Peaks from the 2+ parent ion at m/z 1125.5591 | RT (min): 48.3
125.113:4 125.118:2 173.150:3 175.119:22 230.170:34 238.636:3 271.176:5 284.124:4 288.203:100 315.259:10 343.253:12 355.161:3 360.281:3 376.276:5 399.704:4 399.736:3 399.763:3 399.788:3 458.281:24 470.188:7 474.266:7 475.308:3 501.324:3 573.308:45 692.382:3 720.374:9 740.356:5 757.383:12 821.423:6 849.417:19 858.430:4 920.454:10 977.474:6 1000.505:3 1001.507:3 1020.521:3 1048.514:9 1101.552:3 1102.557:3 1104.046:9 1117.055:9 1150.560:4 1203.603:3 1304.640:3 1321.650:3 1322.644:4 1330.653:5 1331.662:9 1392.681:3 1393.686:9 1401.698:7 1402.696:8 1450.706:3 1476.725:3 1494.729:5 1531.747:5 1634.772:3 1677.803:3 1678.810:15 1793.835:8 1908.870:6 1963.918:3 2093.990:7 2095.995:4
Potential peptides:
1) (+229.16)-LDDFEAGATTAATPGEADLR (confidence 0.99)
Modifications: a TMT 6/10/11-plex tag on the N-terminus | Calculated mass: 2249.1015 Da | Precursor mass error: +1.0 ppm | Matched intensity: 73% | Backbone bonds with an ion: 16 of 19 | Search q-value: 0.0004 | Protein match: FAS-associated death domain protein (Fadd, Q8R2E7) | Residues: 79-98 | Organism: Rattus norvegicus | Neutral mass: 2249.104 Da | Stretches of unproven order: P14-E16, A17-D18
Peak identities: 288.203 [y2], 573.308 [b3], 230.170 [tag ion], 458.281 [b2], 175.119 [y1], 849.417 [b5], 757.383 [y7], 343.253 [b1], 315.259 [a1], 920.454 [b6], 720.374 [b4], 1048.514 [b8], 1402.696 [y15 13C], 474.266 [y4], 1401.698 [y15], 470.188 [int(PGEAD)], 977.474 [b7], 821.423 [a5], 271.176 [y2-NH3], 740.356 [y7-NH3], 1330.653 [y14], 1322.644 [b11 13C], 284.124 [int(PGE)], 858.430 [y8], 1677.803 [y17], 1321.650 [b11], 1102.557 [y11 13C], 1392.681 [b12], 1001.507 [y10 13C], 1000.505 [y10], 692.382 [a4], 355.161 [int(PGEA)], 1020.521 [a8], 1101.552 [y11]

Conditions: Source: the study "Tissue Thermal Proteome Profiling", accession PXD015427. The material is from Rattus norvegicus. The enzyme used for digestion was trypsin. Acquisition: HCD on Q Exactive.